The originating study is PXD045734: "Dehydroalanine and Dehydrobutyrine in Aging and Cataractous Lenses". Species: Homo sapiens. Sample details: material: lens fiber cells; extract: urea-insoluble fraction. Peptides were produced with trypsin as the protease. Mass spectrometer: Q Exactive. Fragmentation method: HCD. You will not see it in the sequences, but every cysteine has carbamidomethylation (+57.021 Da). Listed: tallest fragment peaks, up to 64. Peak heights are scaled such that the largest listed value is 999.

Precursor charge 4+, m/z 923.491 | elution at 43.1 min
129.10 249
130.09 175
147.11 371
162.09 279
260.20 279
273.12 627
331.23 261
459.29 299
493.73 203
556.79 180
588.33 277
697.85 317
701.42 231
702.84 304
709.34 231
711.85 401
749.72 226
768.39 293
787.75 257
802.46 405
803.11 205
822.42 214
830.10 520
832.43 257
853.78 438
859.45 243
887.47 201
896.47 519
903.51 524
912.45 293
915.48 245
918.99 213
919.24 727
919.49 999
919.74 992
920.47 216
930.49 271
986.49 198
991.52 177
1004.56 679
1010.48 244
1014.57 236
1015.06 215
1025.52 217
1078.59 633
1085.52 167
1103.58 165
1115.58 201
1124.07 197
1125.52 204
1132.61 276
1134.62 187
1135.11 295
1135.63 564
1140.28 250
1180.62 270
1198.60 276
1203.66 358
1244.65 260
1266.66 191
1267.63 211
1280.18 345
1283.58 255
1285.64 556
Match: no peptide assigned
Measured neutral mass: 3689.935 Da